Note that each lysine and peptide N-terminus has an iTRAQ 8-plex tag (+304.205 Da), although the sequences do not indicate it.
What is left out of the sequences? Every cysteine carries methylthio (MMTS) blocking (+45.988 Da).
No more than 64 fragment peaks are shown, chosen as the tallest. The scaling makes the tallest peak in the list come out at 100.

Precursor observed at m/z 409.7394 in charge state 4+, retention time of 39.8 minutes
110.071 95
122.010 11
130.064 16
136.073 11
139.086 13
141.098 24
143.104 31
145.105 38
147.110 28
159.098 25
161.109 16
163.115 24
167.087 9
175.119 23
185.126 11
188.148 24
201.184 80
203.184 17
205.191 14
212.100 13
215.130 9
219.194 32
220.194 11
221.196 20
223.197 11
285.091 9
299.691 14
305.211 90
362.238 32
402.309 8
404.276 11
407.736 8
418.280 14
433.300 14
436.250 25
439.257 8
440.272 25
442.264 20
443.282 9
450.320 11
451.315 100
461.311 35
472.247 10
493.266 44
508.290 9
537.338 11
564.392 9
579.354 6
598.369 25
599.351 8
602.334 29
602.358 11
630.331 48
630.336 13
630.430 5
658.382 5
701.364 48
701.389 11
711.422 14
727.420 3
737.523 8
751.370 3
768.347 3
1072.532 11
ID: MGHALEEIK
Probability correct: 99%
Alternatives: none close
Mods: only the fixed ones
Formula: C58[13C]14H122N18[15N]2O20S
Matched intensity: 36%
Backbone bonds with an ion: 7 of 8
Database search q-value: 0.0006
From protein: KH domain-containing, RNA-binding, signal transduction-associated protein 3 (KHDRBS3, O75525)
Order not fixed by the main ion series: L5-E6
Fragment ions:
immonium H: 110.071
intact tag: 305.211
y1-H2O: 433.300
b1: 436.250
y1: 451.315
b6++: 472.247
b2: 493.266
y2: 564.392
a3: 602.334
b3: 630.336
b4: 701.364
b7: 1072.532

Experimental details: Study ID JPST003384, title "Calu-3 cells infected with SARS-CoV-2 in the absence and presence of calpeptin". Organism(s): Homo sapiens. Experimental condition: strain: Calu-3; material: cells. enzyme=trypsin. The instrument used was TripleTOF 5600.